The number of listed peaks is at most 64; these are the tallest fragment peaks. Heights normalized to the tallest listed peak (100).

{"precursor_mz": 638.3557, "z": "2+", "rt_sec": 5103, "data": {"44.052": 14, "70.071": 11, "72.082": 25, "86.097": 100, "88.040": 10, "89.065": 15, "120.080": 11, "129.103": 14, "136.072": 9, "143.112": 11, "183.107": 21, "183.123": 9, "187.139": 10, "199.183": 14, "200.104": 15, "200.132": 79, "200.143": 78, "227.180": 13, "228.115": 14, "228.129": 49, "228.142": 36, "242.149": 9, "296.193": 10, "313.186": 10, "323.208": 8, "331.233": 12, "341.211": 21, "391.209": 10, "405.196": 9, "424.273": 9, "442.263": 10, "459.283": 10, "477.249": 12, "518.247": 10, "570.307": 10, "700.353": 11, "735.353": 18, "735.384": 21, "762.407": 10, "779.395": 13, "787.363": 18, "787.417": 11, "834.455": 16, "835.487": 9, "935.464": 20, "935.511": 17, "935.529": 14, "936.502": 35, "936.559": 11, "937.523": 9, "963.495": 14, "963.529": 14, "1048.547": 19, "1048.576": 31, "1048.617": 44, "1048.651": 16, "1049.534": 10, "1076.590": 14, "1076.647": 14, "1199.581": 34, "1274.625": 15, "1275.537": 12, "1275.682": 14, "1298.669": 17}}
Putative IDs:
- NIITVFEQIAK | 0.99
Modified residues: none | Mass error: -20.8 ppm | Intensity explained: 45% | Bond coverage: 6 of 10 | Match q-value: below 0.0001 | From protein: D-alanine--D-alanyl carrier protein ligase (dltA, A5VI48) | Protein's organism: Limosilactobacillus reuteri | Observed mass: 1274.697 Da
Ions assigned:
mz,ion
72.082,Imm-V
86.097,Imm-L/I
120.080,Imm-F
129.103,y1-H2O
200.132,y2-H2O
200.143,a2
228.129,b2
313.186,int(QIA)
323.208,b3-H2O
331.233,y3
341.211,b3
442.263,b4
459.283,y4
518.247,int(FEQI)
570.307,y5-H2O
735.384,y6
834.455,y7
935.511,y8
1048.617,y9

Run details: The study characterizes membrane vesicles shed by Lactobacillus species and compares the protein content of purified vesicles with that of the producing cell pellets. Vesicles and pellets were harvested at 60 h from anaerobic MRS cultures in biological triplicate and analysed by shotgun proteomics. Cells removed by repeated centrifugation and 0.45 µm filtration; vesicles pelleted by ultracentrifugation. Pellets lysed by pressure in n-propanol/ammonium bicarbonate; pressure-cycling trypsin digestion; C18 nano-LC 180 min gradient, TripleTOF 5600 data-dependent MS/MS. Recorded for this sample: organism: Lactobacillus reuteri; strain: ATCC 23272; material: cell pellet; time: 60 h growth; medium: MRS broth, anaerobic. The protease used was trypsin. The peptides were measured on TripleTOF 5600.